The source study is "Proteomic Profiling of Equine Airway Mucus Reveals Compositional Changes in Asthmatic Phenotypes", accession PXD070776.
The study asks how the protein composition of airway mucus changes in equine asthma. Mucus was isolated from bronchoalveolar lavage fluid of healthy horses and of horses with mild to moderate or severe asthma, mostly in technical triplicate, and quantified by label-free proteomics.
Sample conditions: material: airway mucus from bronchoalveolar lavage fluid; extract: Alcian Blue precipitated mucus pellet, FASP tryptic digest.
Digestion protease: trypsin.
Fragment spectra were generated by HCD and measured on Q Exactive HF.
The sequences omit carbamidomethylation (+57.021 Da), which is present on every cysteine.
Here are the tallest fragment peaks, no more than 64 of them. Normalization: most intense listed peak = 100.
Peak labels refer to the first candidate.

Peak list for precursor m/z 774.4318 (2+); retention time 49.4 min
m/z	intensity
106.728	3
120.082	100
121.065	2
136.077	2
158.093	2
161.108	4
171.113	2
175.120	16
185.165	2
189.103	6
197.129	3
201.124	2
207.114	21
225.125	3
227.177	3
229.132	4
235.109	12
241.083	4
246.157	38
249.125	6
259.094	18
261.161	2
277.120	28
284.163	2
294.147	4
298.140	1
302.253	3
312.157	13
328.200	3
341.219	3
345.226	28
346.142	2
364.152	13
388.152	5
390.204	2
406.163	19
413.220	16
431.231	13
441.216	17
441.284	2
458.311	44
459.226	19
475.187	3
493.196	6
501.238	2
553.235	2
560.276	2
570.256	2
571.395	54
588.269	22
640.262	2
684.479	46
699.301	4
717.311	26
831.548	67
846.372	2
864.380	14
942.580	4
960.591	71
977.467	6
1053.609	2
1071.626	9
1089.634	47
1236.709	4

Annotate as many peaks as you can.
imm. F at 120.082; y1-NH3+ at 158.093; VA internal at 171.113; y1+ at 175.120; a2+ at 197.129; LS internal at 201.124; b2-H2O+ at 207.114; b2+ at 225.125; II internal at 227.177; y2-NH3+ at 229.132; SF internal at 235.109; EE-H2O internal at 241.083; y2+ at 246.157; FE-CO internal at 249.125; EE internal at 259.094; FI internal at 261.161; FE internal at 277.120; a3+ at 284.163; b3-H2O+ at 294.147; b3+ at 312.157; y3-NH3+ at 328.200; y3+ at 345.226; SFE-H2O internal at 346.142; SFE internal at 364.152; FEE-H2O internal at 388.152; EFI internal at 390.204; FEE internal at 406.163; a4+ at 431.231; b4-H2O+ at 441.216; y4-NH3+ at 441.284; y4+ at 458.311; b4+ at 459.226; SFEE internal at 493.196; FEEF internal at 553.235; a5+ at 560.276; b5-H2O+ at 570.256; y5+ at 571.395; b5+ at 588.269; y6+ at 684.479; b6-H2O+ at 699.301; b6+ at 717.311; y7+ at 831.548; b7-H2O+ at 846.372; b7+ at 864.380; y8-H2O+ at 942.580; y8+ at 960.591; b8+ at 977.467; y9-H2O+ at 1071.626; y9+ at 1089.634; y10+ at 1236.709

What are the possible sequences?
* [Gln->pyro-Glu]-QLSFEEFIILVAR, 0.99

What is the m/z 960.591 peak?
It is y8+ at m/z 960.591: the last 8 residues (EFIILVAR), charge 1+.

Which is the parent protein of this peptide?
Protein S100-A9 (S100A9, A0A9L0SP56), residues 196 to 208.